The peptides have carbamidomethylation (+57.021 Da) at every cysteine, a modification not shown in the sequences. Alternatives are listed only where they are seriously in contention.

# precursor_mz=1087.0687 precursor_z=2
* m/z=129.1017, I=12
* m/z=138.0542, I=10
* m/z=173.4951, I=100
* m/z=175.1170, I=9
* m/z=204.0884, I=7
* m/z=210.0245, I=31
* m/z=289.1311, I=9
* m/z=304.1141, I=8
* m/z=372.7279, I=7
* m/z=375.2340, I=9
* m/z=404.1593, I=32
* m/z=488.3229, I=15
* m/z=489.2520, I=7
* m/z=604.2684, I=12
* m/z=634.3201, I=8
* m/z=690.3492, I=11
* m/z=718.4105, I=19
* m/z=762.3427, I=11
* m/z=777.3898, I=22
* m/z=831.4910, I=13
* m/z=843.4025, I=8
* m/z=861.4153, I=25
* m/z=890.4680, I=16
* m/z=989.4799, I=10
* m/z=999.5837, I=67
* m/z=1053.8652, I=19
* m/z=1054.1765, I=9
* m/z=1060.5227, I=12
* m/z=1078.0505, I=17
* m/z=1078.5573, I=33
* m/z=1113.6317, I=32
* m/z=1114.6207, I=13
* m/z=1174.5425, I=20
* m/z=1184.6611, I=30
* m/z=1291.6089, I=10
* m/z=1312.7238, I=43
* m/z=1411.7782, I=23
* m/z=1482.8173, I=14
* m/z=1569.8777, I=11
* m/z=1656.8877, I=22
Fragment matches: 175.1170 [y1 +R], 375.2340 [y3 +SL], 488.3229 [y4 +L], 718.4105 [y6 +TE], 831.4910 [y7 +L], 999.5837 [y9 +PA], 1113.6317 [y10 +N], 1184.6611 [y11 +A], 1312.7238 [y12 +Q], 1411.7782 [y13 +V], 1482.8173 [y14 +A], 1569.8777 [y15 +S], 1656.8877 [y16 +S], 289.1311 [b2 +CK], 404.1593 [b3 +D], 604.2684 [b5 +IS], 762.3427 [b7 +SA], 861.4153 [b8 +V], 989.4799 [b9 +Q], 1060.5227 [b10 +A], 1174.5425 [b11 +N], 843.4025 [b16++], 1078.0505 [parent-H2O++], 1078.5573 [parent-NH3++]
Leading candidate: CKDISSAVQANPALTELSLR - confident, 99%
Modified residues: only the fixed ones; Molecular formula: C91H157N27O32S; Calculated monoisotopic mass: 2172.1209 Da; Precursor mass error: +0.9 ppm; Matched intensity: 63%; Bonds covered: 15 of 19; Protein: Ribonuclease inhibitor (Rnh1, Q91VI7); Protein's organism: Mus musculus; Measured neutral mass: 2172.123 Da

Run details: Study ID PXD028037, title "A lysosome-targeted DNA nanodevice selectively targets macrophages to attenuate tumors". Biological source: Mus musculus. The study asks why tumor-associated macrophages cross-present antigens poorly, linking this to hyperactive lysosomal cysteine protease activity, and tests a lysosome-targeted DNA nanodevice (E64-DNA) that inhibits these proteases in mouse tumor models. Proteomics compared whole-cell lysates of M1 and M2 bone marrow-derived macrophages and sorted M1-like and M2-like tumor-associated macrophages. Enzymatic digestion was performed using trypsin. Acquisition: HCD on Orbitrap Fusion Lumos.